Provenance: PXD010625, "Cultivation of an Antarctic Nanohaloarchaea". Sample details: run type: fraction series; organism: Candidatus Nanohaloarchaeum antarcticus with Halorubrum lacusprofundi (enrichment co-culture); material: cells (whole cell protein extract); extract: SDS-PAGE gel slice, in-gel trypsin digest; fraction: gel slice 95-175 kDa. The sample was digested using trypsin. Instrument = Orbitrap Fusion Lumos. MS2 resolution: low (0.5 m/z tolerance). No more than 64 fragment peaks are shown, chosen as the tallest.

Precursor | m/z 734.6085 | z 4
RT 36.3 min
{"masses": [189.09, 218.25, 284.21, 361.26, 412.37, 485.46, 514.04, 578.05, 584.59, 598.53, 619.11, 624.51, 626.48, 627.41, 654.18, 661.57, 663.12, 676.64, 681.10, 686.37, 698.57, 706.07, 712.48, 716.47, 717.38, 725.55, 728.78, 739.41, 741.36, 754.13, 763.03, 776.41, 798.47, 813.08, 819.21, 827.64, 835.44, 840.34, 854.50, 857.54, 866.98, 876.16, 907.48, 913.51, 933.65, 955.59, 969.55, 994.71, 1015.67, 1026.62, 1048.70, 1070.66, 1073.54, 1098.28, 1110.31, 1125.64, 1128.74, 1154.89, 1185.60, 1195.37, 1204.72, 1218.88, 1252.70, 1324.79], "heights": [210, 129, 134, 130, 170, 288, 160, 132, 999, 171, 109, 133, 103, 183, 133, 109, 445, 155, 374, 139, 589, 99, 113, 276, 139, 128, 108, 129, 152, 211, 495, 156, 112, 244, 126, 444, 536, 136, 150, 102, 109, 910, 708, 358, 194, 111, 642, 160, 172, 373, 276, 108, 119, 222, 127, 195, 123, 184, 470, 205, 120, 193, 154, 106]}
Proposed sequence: SEPWKLVDDDPEEAAQVIHDC[Carbamidomethyl]VAIAK [firm]
PTMs: carbamidomethylation on C21 | Chemical formula: C128H199N33O44S | Bond coverage: 18 of 25 | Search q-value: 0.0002 | Neutral mass: 2934.405 Da | Order not shown by the fragments: S1-E2, P3-W4, C21-I24, A25-K26
Peaks accounted for:
- 218.25: y2+
- 661.57: y6+
- 776.41: y7+
- 913.51: y8+
- 1026.62: y9+
- 514.04: y9++
- 1125.64: y10+
- 627.41: y11++
- 1324.79: y12+
- 663.12: y12++
- 698.57: y13++
- 763.03: y14++
- 827.64: y15++
- 876.16: y16++
- 584.59: y16+++
- 933.65: y17++
- 1048.70: y19++
- 1098.28: y20++
- 1154.89: y21++
- 1218.88: y22++
- 907.48: y24+++
- 741.36: b6+
- 840.34: b7+
- 1070.66: b9+
- 1185.60: b10+
- 189.09: a2+
- 955.59: b8+ or b17++